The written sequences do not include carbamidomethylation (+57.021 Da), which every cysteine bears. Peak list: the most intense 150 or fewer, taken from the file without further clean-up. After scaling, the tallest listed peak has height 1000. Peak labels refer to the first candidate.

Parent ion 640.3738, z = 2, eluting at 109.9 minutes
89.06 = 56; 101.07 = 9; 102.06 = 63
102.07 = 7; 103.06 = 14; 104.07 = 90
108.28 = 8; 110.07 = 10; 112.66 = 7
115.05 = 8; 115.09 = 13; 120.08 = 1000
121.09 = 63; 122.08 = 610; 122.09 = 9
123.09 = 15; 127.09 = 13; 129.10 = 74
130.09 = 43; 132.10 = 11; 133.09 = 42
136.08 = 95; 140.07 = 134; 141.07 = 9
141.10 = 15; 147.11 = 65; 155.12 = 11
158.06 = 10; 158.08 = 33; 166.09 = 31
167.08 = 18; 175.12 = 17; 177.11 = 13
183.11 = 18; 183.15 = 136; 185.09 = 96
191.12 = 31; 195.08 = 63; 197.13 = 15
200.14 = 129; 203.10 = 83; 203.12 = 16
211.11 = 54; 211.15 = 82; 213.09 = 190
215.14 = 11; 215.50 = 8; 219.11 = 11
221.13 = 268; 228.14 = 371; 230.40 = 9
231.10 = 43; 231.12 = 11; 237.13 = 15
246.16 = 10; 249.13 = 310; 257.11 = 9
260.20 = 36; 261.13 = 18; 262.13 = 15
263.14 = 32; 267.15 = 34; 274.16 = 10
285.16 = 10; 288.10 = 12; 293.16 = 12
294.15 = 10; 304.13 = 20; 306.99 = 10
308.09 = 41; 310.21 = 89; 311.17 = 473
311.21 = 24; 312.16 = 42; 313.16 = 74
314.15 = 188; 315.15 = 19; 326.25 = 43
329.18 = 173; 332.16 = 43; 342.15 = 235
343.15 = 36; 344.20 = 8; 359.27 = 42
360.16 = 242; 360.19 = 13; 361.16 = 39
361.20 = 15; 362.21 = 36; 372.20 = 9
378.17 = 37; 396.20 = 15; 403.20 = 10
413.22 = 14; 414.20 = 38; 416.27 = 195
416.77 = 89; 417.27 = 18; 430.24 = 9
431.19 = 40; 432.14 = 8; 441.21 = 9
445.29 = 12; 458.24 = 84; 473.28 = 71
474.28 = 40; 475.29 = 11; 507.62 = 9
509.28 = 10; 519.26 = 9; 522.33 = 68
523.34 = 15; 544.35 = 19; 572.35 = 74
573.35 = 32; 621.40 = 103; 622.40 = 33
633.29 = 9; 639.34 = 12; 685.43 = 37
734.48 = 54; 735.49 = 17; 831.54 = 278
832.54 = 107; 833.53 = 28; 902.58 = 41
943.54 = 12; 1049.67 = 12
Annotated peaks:
mz,ion
147.11,y1
260.20,y2
359.27,y3
522.33,y4
621.40,y5
734.48,y6
831.54,y7
416.27,y7^2+
902.58,y8
231.10,b2
378.17,b3
129.10,y1-H2O
130.09,y1-NH3
213.09,b2-H2O
360.16,b3-H2O
431.19,b4-H2O
102.06,a1
203.10,a2
310.21,PIV internal
362.21,VYV internal
473.28,PIVY internal
475.29,IVYV internal
572.35,PIVYV internal
685.43,PIVYVL internal
120.08,imm F
136.08,imm Y
121.09,imm F M+1
122.09,imm F M+2
361.16,b3-H2O M+1
416.77,y7^2+ M+1
417.27,y7^2+ M+2
474.28,PIVY internal M+1
573.35,PIVYV internal M+1
622.40,y5 M+1
735.49,y6 M+1
832.54,y7 M+1
Rank 1: ETFAPIVYVLK (prob. 99%)
Modifications: none
Theoretical neutral mass: 1278.7224 Da
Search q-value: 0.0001
Protein's organism: Ixodes scapularis
Order taken from the database: E1-T2

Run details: Organisms in this study: Ixodes scapularis and Oryctolagus cuniculus. Protease used: trypsin. The spectra were recorded on Q Exactive HF.